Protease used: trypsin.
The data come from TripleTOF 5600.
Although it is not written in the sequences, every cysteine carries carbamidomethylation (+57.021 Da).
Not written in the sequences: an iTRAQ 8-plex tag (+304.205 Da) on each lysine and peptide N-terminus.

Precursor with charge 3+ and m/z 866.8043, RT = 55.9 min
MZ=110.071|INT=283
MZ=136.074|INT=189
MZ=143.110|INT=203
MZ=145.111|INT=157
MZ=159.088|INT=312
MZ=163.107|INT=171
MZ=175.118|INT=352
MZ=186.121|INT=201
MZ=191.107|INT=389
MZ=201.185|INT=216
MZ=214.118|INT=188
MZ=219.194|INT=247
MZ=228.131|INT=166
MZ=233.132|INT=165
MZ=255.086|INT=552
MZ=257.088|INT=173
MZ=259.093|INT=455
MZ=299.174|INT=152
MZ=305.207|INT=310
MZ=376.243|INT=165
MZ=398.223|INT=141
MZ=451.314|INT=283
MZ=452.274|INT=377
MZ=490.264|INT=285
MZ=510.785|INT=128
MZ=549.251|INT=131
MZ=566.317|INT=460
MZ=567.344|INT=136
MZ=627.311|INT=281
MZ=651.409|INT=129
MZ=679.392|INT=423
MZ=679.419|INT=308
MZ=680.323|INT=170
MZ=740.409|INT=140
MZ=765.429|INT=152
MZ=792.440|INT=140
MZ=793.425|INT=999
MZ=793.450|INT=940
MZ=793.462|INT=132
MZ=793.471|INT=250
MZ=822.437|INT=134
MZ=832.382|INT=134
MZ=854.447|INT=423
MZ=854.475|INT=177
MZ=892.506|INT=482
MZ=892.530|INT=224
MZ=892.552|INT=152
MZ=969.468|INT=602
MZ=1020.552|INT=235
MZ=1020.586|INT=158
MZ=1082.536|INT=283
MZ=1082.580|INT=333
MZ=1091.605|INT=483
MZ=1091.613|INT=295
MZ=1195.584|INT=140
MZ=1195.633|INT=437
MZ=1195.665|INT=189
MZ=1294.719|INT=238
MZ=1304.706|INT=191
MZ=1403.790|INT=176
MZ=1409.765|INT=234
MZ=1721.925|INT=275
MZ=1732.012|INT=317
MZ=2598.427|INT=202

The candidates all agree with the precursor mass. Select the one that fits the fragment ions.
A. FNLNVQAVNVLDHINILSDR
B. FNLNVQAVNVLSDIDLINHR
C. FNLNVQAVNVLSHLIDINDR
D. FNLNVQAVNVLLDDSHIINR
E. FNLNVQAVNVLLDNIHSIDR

The peptide is FNLNVQAVNVLLDNIHSIDR (E). b and y ions that find a matching peak: 14 for A, 13 for B, 13 for C, 15 for D and 18 for E.

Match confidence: confident
Peak assignments: [(175.118, "y1+"), (490.264, "y4+"), (627.311, "y5+"), (740.409, "y6+"), (854.447, "y7+"), (969.468, "y8+"), (1082.580, "y9+"), (1195.633, "y10+"), (1294.719, "y11+"), (452.274, "b1+"), (566.317, "b2+"), (679.419, "b3+"), (793.450, "b4+"), (892.530, "b5+"), (1020.586, "b6+"), (1091.613, "b7+"), (1304.706, "b9+"), (1403.790, "b10+"), (651.409, "a3+"), (2598.427, "prec+"), (110.071, "immonium H")]